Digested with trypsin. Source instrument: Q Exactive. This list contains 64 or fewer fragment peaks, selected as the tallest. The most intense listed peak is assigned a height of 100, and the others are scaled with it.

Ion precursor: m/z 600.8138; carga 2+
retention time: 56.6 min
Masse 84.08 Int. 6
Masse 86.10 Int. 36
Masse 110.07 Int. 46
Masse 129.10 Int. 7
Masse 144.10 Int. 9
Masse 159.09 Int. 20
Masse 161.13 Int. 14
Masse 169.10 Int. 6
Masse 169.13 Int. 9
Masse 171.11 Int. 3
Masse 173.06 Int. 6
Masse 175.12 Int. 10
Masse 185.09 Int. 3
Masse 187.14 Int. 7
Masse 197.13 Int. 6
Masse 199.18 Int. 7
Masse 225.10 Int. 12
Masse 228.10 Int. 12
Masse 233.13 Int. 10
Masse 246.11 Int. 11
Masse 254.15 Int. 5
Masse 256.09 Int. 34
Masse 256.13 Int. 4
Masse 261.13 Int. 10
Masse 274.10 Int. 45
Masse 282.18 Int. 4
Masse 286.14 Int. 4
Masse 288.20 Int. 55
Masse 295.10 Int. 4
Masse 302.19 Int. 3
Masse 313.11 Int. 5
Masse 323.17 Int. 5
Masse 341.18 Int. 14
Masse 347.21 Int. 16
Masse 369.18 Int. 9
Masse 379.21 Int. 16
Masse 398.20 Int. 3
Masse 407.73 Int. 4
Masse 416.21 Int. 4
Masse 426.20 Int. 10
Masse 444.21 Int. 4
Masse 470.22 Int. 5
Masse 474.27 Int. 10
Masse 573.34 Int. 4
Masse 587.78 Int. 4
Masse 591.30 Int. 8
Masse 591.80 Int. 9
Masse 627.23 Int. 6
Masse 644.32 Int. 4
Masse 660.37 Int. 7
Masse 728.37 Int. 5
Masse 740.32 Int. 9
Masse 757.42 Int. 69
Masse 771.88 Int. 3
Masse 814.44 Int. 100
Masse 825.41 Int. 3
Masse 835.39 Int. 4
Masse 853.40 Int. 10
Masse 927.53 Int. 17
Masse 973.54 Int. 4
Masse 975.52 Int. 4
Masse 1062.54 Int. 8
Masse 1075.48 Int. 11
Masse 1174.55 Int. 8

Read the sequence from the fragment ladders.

Precursor neutral mass is 1199.613 Da (m/z 600.8138, charge state 2+).

y series, C-terminal residue first, counted from water plus a proton (19.018):
y1 175.12: +156.10 = R
y2 288.20: +113.08 = L/I
y? 474.27: +186.07 = a gap, perhaps W, or A + D, or E + G
y? 573.34: +99.07 = V
y? 660.37: +87.03 = S
y? 757.42: +97.05 = P
y? 814.44: +57.02 = G
y? 927.53: +113.09 = L/I
What remains between the final y ion and the whole peptide (MH+)? 273.09 = a gap, not read here

Stepping through the b ions from the N-terminus, beginning from a proton (1.007):
b2 173.06: +172.05 = a gap, perhaps D + G
b3 274.10: +101.04 = T
b5 444.21: +170.11 = a gap, perhaps A + V, or G + L/I

So far the sequence reads {172.05}TLGPSV{186.07}LR, with masses in place of the unread parts. L stands for leucine or isoleucine, which have the same mass.

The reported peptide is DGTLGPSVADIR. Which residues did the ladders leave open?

- DG: calculated 172.048, observed 172.05
- AD: calculated 186.064, observed 186.07
Calculated mass 1199.615 Da; observed 1199.613 Da.

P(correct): 0.99
Peak annotations:
m/z 814.44: y8
m/z 757.42: y7
m/z 288.20: y2
m/z 274.10: b3
m/z 86.10: Imm-L/I
m/z 256.09: b3-H2O
m/z 927.53: y9
m/z 379.21: y7^2+
m/z 341.18: internal-GPSV
m/z 246.11: a3
m/z 426.20: b5-H2O
m/z 175.12: y1
m/z 474.27: y4
m/z 369.18: b4-H2O
m/z 660.37: y6
m/z 173.06: b2
m/z 470.22: internal-PSVAD
m/z 407.73: y8^2+
m/z 573.34: y5
m/z 444.21: b5
m/z 286.14: internal-VAD
m/z 416.21: a5
m/z 171.11: internal-LG
m/z 185.09: internal-PS